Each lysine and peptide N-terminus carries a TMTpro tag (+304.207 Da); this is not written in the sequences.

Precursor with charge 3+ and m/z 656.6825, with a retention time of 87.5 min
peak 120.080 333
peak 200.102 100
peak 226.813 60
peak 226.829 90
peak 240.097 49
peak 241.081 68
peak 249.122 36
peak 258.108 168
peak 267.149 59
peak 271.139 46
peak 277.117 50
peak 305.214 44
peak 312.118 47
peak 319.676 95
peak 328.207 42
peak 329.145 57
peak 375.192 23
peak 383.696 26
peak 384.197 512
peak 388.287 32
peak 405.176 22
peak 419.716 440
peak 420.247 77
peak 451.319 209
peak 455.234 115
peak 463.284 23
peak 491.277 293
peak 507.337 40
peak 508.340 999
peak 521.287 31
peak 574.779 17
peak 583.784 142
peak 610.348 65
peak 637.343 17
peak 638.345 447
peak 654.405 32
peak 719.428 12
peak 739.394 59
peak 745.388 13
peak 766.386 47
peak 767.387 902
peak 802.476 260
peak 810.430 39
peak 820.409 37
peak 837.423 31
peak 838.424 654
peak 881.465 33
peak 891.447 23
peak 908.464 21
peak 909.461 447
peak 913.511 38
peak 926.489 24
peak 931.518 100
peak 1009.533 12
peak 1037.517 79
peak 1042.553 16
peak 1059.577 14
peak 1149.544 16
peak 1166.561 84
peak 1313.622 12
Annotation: y1 +K 451.319, y2 +G 508.340, y3^2 +F 328.207, y4 +F 802.476, y5 +E 931.518, y6 +Q 1059.577, b2 +DA 491.277, b3 +F 638.345, b4 +E 767.387, b5 +A 838.424, b6 +A 909.461, b7 +Q 1037.517, b8 +E 1166.561, b9 +F 1313.622, y5-18 913.511, y6-17 1042.553, y6-18^2 521.287, y11-17^2 766.386, b5-18 820.409, b6-18 891.447, b8-17 1149.544, a2 463.284, a3 610.348, a4 739.394, a5 810.430, a6 881.465, internal AQ 200.102, internal QE-18 240.097, internal FE-28 249.122, internal QE 258.108, internal AAQ 271.139, internal FE 277.117, internal AQE 329.145, internal QEF 405.176, F immonium 120.080, cleaved tag 305.214
What it could be:
1) DAFEAAQEFFGK (99%)
Formula: C79[13C]14H136N16[15N]4O26; Theoretical neutral mass: 1967.0286 Da; Error: -1.5 ppm; Bonds covered: 10 of 11; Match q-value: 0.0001; Protein's organism: Bdellovibrio bacteriovorus; Measured neutral mass: 1967.026 Da; Residues the ladder does not order: D1-A2

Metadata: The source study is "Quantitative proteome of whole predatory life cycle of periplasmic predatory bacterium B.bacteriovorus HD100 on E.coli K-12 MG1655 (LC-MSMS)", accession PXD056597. This sample is of Bdellovibrio bacteriovorus HD100 origin. The sample: strain: HD100 and K-12 MG1655; material: cell pellet; genotype: wild type; medium: Ca/HEPES buffer. Digestion: trypsin. The mass spectrometer used for acquisition was Orbitrap Fusion Lumos.